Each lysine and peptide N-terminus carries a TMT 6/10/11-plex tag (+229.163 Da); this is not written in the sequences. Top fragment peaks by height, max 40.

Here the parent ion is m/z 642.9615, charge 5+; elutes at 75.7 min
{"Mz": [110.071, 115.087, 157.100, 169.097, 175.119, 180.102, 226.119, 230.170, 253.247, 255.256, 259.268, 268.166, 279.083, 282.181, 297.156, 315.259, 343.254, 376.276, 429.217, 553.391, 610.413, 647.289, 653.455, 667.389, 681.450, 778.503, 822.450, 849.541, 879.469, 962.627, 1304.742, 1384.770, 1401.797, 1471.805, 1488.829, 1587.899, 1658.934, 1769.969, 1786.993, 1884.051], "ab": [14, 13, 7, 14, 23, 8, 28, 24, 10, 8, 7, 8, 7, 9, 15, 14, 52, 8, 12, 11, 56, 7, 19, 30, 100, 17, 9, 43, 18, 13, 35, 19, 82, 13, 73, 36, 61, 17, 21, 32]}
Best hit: LPLGAPALMM(ox)SPQAVSPGLVRPDLLHER, 0.50 or LPLGAPALM(ox)MSPQAVSPGLVRPDLLHER, 0.45
These differ only in where the modification sits.
Species: Pisum sativum | Neutral mass: 3209.771 Da
Assigned peaks (best match):
* 110.07 = Imm-H
* 169.10 = internal AP
* 175.12 = y1
* 226.12 = internal PQ
* 230.17 = tag ion
* 268.17 = internal PLG
* 279.08 = internal MM(ox)
* 282.18 = internal PAL
* 297.16 = internal PQA
* 315.26 = a1
* 343.25 = b1
* 553.39 = b3
* 610.41 = b4
* 647.29 = internal PALMM(ox)S
* 653.46 = a5
* 667.39 = y5
* 681.45 = b5
* 778.50 = b6
* 849.54 = b7
* 879.47 = y7
* 962.63 = b8
* 1304.74 = y11
* 1384.77 = y12-NH3
* 1401.80 = y12
* 1471.81 = y13-NH3
* 1488.83 = y13
* 1587.90 = y14
* 1658.93 = y15
* 1769.97 = y16-NH3
* 1786.99 = y16
* 1884.05 = y17

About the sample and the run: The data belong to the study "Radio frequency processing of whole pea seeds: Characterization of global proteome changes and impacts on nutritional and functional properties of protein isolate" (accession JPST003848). Sampled organism(s): Lathyrus oleraceus subsp. oleraceus. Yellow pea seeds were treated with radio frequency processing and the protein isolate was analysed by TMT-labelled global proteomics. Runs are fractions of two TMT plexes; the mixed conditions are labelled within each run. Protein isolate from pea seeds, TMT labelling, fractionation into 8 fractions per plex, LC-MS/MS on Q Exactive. The sample: material: seed protein isolate. Proteolysis was carried out with trypsin. What were the spectra measured on? Q Exactive.